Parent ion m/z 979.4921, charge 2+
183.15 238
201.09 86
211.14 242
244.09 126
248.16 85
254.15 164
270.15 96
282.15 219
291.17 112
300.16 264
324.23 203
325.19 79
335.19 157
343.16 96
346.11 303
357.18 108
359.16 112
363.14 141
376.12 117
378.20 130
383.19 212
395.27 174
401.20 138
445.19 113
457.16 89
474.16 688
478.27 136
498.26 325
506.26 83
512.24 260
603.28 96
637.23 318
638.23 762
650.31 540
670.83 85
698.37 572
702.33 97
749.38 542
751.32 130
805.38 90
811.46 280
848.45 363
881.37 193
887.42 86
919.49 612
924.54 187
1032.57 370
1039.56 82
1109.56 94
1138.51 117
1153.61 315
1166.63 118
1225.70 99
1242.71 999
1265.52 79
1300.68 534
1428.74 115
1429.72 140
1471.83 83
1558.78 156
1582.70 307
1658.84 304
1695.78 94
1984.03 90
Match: (ac)-ASVTEQFNDIISLYSTK
Confidence: 0.99
Modifications: acetylation on the N-terminus
Elemental formula: C87H136N20O31
Mass error: +0.8 ppm
Explained intensity: 30%
Cleavages seen: 12 of 16
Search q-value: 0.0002
Protein: Type 2A phosphatase-associated protein 42 (TAP42, Q04372)
Position in protein: 2-18
Species: Saccharomyces cerevisiae
Neutral mass: 1956.970 Da
Order taken from the database: A1-S2, N8-D9, S12-L13, T16-K17
Labelled peaks: y6 (698.37); y11 (1300.68); y4 (498.26); y10 (1153.61); y14 (1658.84); y7 (811.46); b3 (300.16); b5-18 (512.24); b3-18 (282.15); b4-18 (383.19); y8 (924.54); y3 (335.19); b4 (401.20); y12 (1428.74); internal-TEQ (359.16); internal-NDI (343.16); b7 (805.38); b2 (201.09); y2 (248.16)

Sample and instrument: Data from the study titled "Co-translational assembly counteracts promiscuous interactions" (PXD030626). This sample is of Saccharomyces cerevisiae origin. Peptides were generated by digestion with trypsin. Measurements were performed with Orbitrap Fusion Lumos as the instrument. The peak lists were processed by MaxQuant, which moves fragments of known charge to their 1+ m/z.